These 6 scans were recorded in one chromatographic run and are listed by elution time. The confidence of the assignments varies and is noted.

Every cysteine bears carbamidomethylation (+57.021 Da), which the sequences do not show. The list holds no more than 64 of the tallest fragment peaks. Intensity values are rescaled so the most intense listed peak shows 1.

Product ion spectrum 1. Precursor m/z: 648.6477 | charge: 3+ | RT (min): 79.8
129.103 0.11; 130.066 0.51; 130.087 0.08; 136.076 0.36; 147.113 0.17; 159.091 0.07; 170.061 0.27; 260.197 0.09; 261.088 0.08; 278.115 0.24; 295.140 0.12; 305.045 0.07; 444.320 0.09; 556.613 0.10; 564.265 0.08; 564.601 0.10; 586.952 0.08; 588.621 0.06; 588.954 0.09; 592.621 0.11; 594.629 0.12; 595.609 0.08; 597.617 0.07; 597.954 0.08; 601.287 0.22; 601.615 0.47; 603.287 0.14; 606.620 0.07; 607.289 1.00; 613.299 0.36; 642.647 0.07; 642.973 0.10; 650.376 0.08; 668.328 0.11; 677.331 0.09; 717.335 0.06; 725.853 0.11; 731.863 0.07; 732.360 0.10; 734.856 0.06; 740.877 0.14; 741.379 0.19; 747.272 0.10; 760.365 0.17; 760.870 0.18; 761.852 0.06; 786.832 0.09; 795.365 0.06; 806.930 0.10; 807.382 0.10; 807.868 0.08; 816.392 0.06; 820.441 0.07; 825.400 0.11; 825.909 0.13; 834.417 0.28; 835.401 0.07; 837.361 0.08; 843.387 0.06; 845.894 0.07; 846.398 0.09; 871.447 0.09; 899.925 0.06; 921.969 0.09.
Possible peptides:
1) YNWKENLDRDIALLK with an iron(III) ion in place of three protons (+52.911 Da) (unlocalised)	40%
Labelled peaks:
129.103 0.11 y1-18; 130.066 0.51 unknown; 130.087 0.08 y1-17; 136.076 0.36 imm Y; 147.113 0.17 y1; 159.091 0.07 imm W; 170.061 0.27 unknown; 260.197 0.09 y2; 261.088 0.08 b2-17; 278.115 0.24 b2; 295.140 0.12 unknown; 305.045 0.07 unknown; 444.320 0.09 y4; 556.613 0.10 unknown; 564.265 0.08 unknown; 564.601 0.10 unknown; 586.952 0.08 unknown; 588.621 0.06 unknown; 588.954 0.09 unknown; 592.621 0.11 unknown; 594.629 0.12 unknown; 595.609 0.08 unknown; 597.617 0.07 unknown; 597.954 0.08 unknown; 601.287 0.22 unknown; 601.615 0.47 unknown; 603.287 0.14 unknown; 606.620 0.07 unknown; 607.289 1.00 unknown; 613.299 0.36 unknown; 642.647 0.07 parent-18^3; 642.973 0.10 parent-17^3; 650.376 0.08 unknown; 668.328 0.11 unknown; 677.331 0.09 unknown; 717.335 0.06 unknown; 725.853 0.11 unknown; 731.863 0.07 y12-18^2; 732.360 0.10 y12-17^2; 734.856 0.06 unknown; 740.877 0.14 y12^2; 741.379 0.19 y12^2 iso1; 747.272 0.10 unknown; 760.365 0.17 unknown; 760.870 0.18 unknown; 761.852 0.06 unknown; 786.832 0.09 unknown; 795.365 0.06 unknown; 806.930 0.10 unknown; 807.382 0.10 unknown; 807.868 0.08 unknown; 816.392 0.06 unknown; 820.441 0.07 unknown; 825.400 0.11 y13-17^2; 825.909 0.13 y13-17^2 iso1; 834.417 0.28 unknown; 835.401 0.07 unknown; 837.361 0.08 unknown; 843.387 0.06 unknown; 845.894 0.07 unknown; 846.398 0.09 unknown; 871.447 0.09 unknown; 899.925 0.06 unknown; 921.969 0.09 unknown.

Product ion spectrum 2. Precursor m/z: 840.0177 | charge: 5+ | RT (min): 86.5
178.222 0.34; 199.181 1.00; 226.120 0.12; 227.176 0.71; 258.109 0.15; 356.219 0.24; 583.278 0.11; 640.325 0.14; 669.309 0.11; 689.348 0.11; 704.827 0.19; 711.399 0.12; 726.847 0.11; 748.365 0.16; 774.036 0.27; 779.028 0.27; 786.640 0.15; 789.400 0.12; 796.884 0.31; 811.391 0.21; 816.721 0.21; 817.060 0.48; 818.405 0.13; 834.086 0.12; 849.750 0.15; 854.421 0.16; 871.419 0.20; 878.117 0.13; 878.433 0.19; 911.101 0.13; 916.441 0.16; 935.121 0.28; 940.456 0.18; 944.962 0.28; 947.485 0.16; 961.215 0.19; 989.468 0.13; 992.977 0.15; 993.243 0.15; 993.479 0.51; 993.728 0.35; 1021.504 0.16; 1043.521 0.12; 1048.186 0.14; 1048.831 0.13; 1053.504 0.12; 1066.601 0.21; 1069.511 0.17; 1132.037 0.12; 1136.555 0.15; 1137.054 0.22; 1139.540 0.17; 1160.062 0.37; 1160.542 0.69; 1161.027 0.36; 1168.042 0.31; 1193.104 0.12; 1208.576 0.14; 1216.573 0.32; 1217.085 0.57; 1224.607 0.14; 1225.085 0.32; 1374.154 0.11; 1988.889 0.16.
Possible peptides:
1) LLEMNLMHAPQVADAILGNQM(ox)FTHYDRAHIAQLCEK as its M+1 isotope	65%
2) LLEMNLM(ox)HAPQVADAILGNQMFTHYDRAHIAQLCEK as its M+1 isotope	10%
3) LLEM(ox)NLMHAPQVADAILGNQMFTHYDRAHIAQLCEK as its M+1 isotope	10%
Labelled peaks for the first candidate:
178.222 0.34 unknown; 199.181 1.00 a2; 226.120 0.12 unknown; 227.176 0.71 b2; 258.109 0.15 ADA internal; 356.219 0.24 b3; 583.278 0.11 unknown; 640.325 0.14 unknown; 669.309 0.11 unknown; 689.348 0.11 b12^2; 704.827 0.19 unknown; 711.399 0.12 unknown; 726.847 0.11 unknown; 748.365 0.16 y6; 774.036 0.27 unknown; 779.028 0.27 y19^3; 786.640 0.15 unknown; 789.400 0.12 unknown; 796.884 0.31 unknown; 811.391 0.21 unknown; 816.721 0.21 y20^3; 817.060 0.48 y20^3 iso1; 818.405 0.13 unknown; 834.086 0.12 unknown; 849.750 0.15 unknown; 854.421 0.16 y21^3; 871.419 0.20 y14^2; 878.117 0.13 unknown; 878.433 0.19 unknown; 911.101 0.13 unknown; 916.441 0.16 y23^3; 935.121 0.28 unknown; 940.456 0.18 unknown; 944.962 0.28 y15^2; 947.485 0.16 unknown; 961.215 0.19 unknown; 989.468 0.13 unknown; 992.977 0.15 unknown; 993.243 0.15 unknown; 993.479 0.51 unknown; 993.728 0.35 unknown; 1021.504 0.16 unknown; 1043.521 0.12 unknown; 1048.186 0.14 y27^3; 1048.831 0.13 unknown; 1053.504 0.12 unknown; 1066.601 0.21 unknown; 1069.511 0.17 unknown; 1132.037 0.12 unknown; 1136.555 0.15 unknown; 1137.054 0.22 unknown; 1139.540 0.17 y18^2; 1160.062 0.37 unknown; 1160.542 0.69 unknown; 1161.027 0.36 unknown; 1168.042 0.31 y19^2; 1193.104 0.12 unknown; 1208.576 0.14 unknown; 1216.573 0.32 unknown; 1217.085 0.57 unknown; 1224.607 0.14 unknown; 1225.085 0.32 unknown; 1374.154 0.11 y23^2; 1988.889 0.16 unknown.

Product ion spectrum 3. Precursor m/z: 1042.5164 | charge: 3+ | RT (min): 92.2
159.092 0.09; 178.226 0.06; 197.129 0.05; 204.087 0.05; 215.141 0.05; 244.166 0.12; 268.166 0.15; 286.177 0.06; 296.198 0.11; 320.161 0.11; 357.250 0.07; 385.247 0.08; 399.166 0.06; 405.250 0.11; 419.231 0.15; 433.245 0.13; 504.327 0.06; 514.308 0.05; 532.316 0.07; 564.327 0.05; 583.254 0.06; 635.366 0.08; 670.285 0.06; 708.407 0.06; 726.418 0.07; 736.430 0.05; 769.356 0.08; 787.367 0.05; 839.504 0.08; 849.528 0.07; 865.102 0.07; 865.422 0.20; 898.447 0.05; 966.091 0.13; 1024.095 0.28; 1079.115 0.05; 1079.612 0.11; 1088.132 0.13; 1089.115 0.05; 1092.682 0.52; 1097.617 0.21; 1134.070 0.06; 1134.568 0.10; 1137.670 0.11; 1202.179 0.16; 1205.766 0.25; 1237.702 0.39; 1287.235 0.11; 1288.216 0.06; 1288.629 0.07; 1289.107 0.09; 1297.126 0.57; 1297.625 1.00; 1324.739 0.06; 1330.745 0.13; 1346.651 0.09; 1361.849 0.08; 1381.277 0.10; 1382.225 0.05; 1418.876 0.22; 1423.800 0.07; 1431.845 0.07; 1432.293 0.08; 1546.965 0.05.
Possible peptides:
1) ITAFVPN(deam)DGCLNFIEENDEVLVAGFGRK	35%
2) ITAFVPNDGCLN(deam)FIEENDEVLVAGFGRK	20%
3) ITAFVPNDGCLNFIEEN(deam)DEVLVAGFGRK	15%
4) ITAFVPNDGCLNFIEENDEVLVAGFGRK as its M+1 isotope	10%
Taxon: Mus musculus
Labelled peaks for the first candidate:
159.092 0.09 unknown; 178.226 0.06 unknown; 197.129 0.05 b2-18; 204.087 0.05 unknown; 215.141 0.05 b2; 244.166 0.12 unknown; 268.166 0.15 b3-18; 286.177 0.06 b3; 296.198 0.11 unknown; 320.161 0.11 TAF internal; 357.250 0.07 unknown; 385.247 0.08 unknown; 399.166 0.06 unknown; 405.250 0.11 a4; 419.231 0.15 TAFV internal; 433.245 0.13 b4; 504.327 0.06 unknown; 514.308 0.05 b5-18; 532.316 0.07 b5; 564.327 0.05 y5; 583.254 0.06 unknown; 635.366 0.08 y6; 670.285 0.06 unknown; 708.407 0.06 unknown; 726.418 0.07 unknown; 736.430 0.05 unknown; 769.356 0.08 unknown; 787.367 0.05 unknown; 839.504 0.08 unknown; 849.528 0.07 unknown; 865.102 0.07 unknown; 865.422 0.20 unknown; 898.447 0.05 b9-18; 966.091 0.13 unknown; 1024.095 0.28 unknown; 1079.115 0.05 unknown; 1079.612 0.11 unknown; 1088.132 0.13 unknown; 1089.115 0.05 unknown; 1092.682 0.52 unknown; 1097.617 0.21 unknown; 1134.070 0.06 y20^2; 1134.568 0.10 y20^2 iso1; 1137.670 0.11 unknown; 1202.179 0.16 unknown; 1205.766 0.25 unknown; 1237.702 0.39 unknown; 1287.235 0.11 unknown; 1288.216 0.06 unknown; 1288.629 0.07 y23-18^2; 1289.107 0.09 y23-17^2; 1297.126 0.57 unknown; 1297.625 1.00 y23^2; 1324.739 0.06 unknown; 1330.745 0.13 unknown; 1346.651 0.09 unknown; 1361.849 0.08 unknown; 1381.277 0.10 unknown; 1382.225 0.05 unknown; 1418.876 0.22 unknown; 1423.800 0.07 unknown; 1431.845 0.07 unknown; 1432.293 0.08 unknown; 1546.965 0.05 unknown.

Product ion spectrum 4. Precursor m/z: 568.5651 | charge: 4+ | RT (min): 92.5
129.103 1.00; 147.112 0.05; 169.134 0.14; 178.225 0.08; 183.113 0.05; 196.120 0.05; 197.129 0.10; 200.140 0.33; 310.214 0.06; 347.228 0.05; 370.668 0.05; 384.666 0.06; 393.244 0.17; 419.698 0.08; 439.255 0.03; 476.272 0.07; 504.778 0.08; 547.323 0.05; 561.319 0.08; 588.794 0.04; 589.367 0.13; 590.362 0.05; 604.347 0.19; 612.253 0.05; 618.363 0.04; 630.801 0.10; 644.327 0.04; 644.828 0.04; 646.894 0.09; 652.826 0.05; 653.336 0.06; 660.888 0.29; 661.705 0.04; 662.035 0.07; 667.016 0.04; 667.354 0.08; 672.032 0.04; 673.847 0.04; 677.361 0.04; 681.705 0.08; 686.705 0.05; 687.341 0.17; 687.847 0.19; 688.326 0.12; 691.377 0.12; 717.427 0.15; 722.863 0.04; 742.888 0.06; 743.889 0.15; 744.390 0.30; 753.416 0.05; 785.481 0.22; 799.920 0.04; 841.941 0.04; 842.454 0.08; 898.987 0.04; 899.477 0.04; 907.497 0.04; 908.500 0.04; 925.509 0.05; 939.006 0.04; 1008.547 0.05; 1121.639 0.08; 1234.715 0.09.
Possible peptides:
1) AKPVLEDLRQGLLPVLESLK, carrying an iron(III) ion in place of three protons (+52.911 Da) at an undetermined site	40%
Labelled peaks:
129.103 1.00 y1-18; 147.112 0.05 y1; 169.134 0.14 unknown; 178.225 0.08 unknown; 183.113 0.05 b2-17; 196.120 0.05 unknown; 197.129 0.10 unknown; 200.140 0.33 b2; 310.214 0.06 PVL internal; 347.228 0.05 y3; 370.668 0.05 unknown; 384.666 0.06 unknown; 393.244 0.17 y7^2; 419.698 0.08 unknown; 439.255 0.03 PVLE internal; 476.272 0.07 y4; 504.778 0.08 unknown; 547.323 0.05 unknown; 561.319 0.08 unknown; 588.794 0.04 unknown; 589.367 0.13 y5; 590.362 0.05 y11-17^2; 604.347 0.19 unknown; 612.253 0.05 unknown; 618.363 0.04 unknown; 630.801 0.10 b11^2; 644.327 0.04 unknown; 644.828 0.04 unknown; 646.894 0.09 unknown; 652.826 0.05 unknown; 653.336 0.06 unknown; 660.888 0.29 unknown; 661.705 0.04 unknown; 662.035 0.07 unknown; 667.016 0.04 unknown; 667.354 0.08 unknown; 672.032 0.04 unknown; 673.847 0.04 unknown; 677.361 0.04 unknown; 681.705 0.08 unknown; 686.705 0.05 unknown; 687.341 0.17 b12^2; 687.847 0.19 b12^2 iso1; 688.326 0.12 unknown; 691.377 0.12 y18^3; 717.427 0.15 unknown; 722.863 0.04 unknown; 742.888 0.06 unknown; 743.889 0.15 b13^2; 744.390 0.30 unknown; 753.416 0.05 unknown; 785.481 0.22 y7; 799.920 0.04 unknown; 841.941 0.04 b15^2; 842.454 0.08 unknown; 898.987 0.04 unknown; 899.477 0.04 unknown; 907.497 0.04 unknown; 908.500 0.04 unknown; 925.509 0.05 unknown; 939.006 0.04 unknown; 1008.547 0.05 unknown; 1121.639 0.08 unknown; 1234.715 0.09 unknown.

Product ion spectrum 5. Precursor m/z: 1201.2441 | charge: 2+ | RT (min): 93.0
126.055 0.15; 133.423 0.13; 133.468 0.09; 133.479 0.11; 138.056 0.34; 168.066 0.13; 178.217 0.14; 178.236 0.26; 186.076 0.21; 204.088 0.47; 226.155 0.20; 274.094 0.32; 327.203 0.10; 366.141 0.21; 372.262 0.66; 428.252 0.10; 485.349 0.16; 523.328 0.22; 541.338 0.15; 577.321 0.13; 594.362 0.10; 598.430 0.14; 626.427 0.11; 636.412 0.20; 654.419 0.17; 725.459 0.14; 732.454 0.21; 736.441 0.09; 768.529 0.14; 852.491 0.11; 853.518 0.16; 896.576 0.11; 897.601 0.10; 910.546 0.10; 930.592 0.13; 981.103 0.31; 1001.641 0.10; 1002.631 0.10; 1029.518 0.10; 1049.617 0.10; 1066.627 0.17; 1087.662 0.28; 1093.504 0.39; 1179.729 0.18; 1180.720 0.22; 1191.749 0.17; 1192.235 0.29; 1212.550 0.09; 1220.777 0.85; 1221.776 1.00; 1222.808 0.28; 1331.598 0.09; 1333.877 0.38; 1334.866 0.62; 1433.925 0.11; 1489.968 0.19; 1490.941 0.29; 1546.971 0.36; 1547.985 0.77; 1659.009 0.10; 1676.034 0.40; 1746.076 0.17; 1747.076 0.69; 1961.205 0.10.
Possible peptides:
1) LLGGVTIAQGGVLPN(deam)IQAVLLPKK as its M+1 isotope	55%
2) LLGGVTIAQGGVLPNIQ(deam)AVLLPKK as its M+1 isotope	30%
Labelled peaks for the first candidate:
126.055 0.15 unknown; 133.423 0.13 unknown; 133.468 0.09 unknown; 133.479 0.11 unknown; 138.056 0.34 unknown; 168.066 0.13 unknown; 178.217 0.14 unknown; 178.236 0.26 unknown; 186.076 0.21 unknown; 204.088 0.47 unknown; 226.155 0.20 PK internal; 274.094 0.32 unknown; 327.203 0.10 unknown; 366.141 0.21 unknown; 372.262 0.66 y3; 428.252 0.10 unknown; 485.349 0.16 y4; 523.328 0.22 b6-18; 541.338 0.15 b6; 577.321 0.13 unknown; 594.362 0.10 unknown; 598.430 0.14 y5; 626.427 0.11 a7; 636.412 0.20 b7-18; 654.419 0.17 b7; 725.459 0.14 b8; 732.454 0.21 unknown; 736.441 0.09 unknown; 768.529 0.14 y7; 852.491 0.11 unknown; 853.518 0.16 b9; 896.576 0.11 y8; 897.601 0.10 unknown; 910.546 0.10 b10; 930.592 0.13 y18^2; 981.103 0.31 y19^2; 1001.641 0.10 unknown; 1002.631 0.10 unknown; 1029.518 0.10 unknown; 1049.617 0.10 b12-17; 1066.627 0.17 b12; 1087.662 0.28 y22^2; 1093.504 0.39 unknown; 1179.729 0.18 b13; 1180.720 0.22 unknown; 1191.749 0.17 parent-18^2; 1192.235 0.29 parent-17^2; 1212.550 0.09 unknown; 1220.777 0.85 unknown; 1221.776 1.00 y11; 1222.808 0.28 unknown; 1331.598 0.09 unknown; 1333.877 0.38 unknown; 1334.866 0.62 y12; 1433.925 0.11 y13; 1489.968 0.19 unknown; 1490.941 0.29 y14; 1546.971 0.36 unknown; 1547.985 0.77 y15; 1659.009 0.10 y16-17; 1676.034 0.40 y16; 1746.076 0.17 unknown; 1747.076 0.69 y17; 1961.205 0.10 y19.

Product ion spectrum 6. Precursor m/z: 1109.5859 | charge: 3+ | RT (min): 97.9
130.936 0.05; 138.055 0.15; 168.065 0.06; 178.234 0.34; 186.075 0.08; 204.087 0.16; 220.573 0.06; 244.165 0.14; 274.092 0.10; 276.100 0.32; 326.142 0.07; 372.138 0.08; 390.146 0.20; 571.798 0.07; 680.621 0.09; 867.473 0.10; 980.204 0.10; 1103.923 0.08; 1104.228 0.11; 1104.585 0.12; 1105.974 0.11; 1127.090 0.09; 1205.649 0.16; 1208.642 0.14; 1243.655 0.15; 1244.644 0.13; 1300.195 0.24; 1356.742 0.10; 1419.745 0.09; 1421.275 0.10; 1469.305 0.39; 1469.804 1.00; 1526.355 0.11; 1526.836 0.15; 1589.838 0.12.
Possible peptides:
1) M(ox)QNPQILAALQERLDGLVDTPTGYIESLPK	90%
Modifications: oxidation on M1
Calculated mass: 3325.7228 Da
Precursor mass error: +3.9 ppm
Taxon: Mus musculus
Cleavage: one end was not made by the enzyme
Labelled peaks:
130.936 0.05 unknown; 138.055 0.15 unknown; 168.065 0.06 unknown; 178.234 0.34 unknown; 186.075 0.08 unknown; 204.087 0.16 unknown; 220.573 0.06 unknown; 244.165 0.14 y2; 274.092 0.10 unknown; 276.100 0.32 b2; 326.142 0.07 unknown; 372.138 0.08 b3-18; 390.146 0.20 b3; 571.798 0.07 unknown; 680.621 0.09 unknown; 867.473 0.10 unknown; 980.204 0.10 unknown; 1103.923 0.08 parent-17^3; 1104.228 0.11 unknown; 1104.585 0.12 y10; 1105.974 0.11 unknown; 1127.090 0.09 unknown; 1205.649 0.16 y11; 1208.642 0.14 unknown; 1243.655 0.15 y23^2; 1244.644 0.13 unknown; 1300.195 0.24 y24^2; 1356.742 0.10 y25^2; 1419.745 0.09 y13; 1421.275 0.10 unknown; 1469.305 0.39 y27^2; 1469.804 1.00 y27^2 iso1; 1526.355 0.11 unknown; 1526.836 0.15 unknown; 1589.838 0.12 y15.

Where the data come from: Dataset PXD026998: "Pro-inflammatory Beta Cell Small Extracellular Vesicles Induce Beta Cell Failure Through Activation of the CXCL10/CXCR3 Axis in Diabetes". The specimen is from Mus musculus. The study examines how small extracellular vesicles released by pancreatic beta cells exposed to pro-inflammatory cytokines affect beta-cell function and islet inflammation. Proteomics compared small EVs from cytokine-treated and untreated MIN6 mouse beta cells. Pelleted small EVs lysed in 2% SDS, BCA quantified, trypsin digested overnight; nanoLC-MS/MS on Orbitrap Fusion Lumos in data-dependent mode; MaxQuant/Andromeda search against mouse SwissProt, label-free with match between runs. The peptides result from digestion with trypsin. The fragmentation method was HCD, and the measurements were made on Orbitrap Fusion Lumos.